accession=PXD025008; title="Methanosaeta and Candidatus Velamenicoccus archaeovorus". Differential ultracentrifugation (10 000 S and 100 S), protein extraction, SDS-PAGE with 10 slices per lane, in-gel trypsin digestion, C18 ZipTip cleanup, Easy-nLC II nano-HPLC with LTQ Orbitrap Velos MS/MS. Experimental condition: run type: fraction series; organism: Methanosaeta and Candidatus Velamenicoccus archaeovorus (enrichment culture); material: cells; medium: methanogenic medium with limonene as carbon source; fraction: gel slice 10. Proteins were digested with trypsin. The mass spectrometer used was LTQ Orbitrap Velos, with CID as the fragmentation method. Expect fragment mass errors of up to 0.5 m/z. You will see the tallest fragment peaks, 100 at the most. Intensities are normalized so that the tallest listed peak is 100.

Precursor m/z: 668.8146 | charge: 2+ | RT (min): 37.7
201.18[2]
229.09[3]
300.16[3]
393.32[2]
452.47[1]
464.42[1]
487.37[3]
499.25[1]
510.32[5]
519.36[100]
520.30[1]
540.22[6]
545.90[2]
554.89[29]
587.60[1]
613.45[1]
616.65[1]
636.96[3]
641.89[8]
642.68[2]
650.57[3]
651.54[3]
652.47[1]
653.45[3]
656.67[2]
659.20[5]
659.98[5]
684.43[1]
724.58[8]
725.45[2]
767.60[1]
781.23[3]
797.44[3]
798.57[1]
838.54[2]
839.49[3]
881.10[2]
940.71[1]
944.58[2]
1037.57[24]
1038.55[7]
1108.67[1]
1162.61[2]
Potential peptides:
1. DLAPTDAIM[Oxidation]AM[Oxidation]R - 0.99
Modified residues: oxidation on M9 and oxidation on M11
Monoisotopic mass: 1335.6163 Da
Precursor error: -1.2 ppm
Explained intensity: 81%
Bonds covered: 8 of 11
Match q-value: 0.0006
Assigned peaks:
393.32,y3
540.22,y4
653.45,y5
724.58,y6
839.49,y7
1037.57,y9
519.36,y9(2+)
554.89,y10(2+)
229.09,b2
300.16,b3
684.43,b7
797.44,b8
944.58,b9
1162.61,b11
510.32,y9-H2O(2+)
545.90,y10-H2O(2+)
659.98,precursor-H2O(2+)
725.45,y6+i
798.57,b8+i
1038.55,y9+i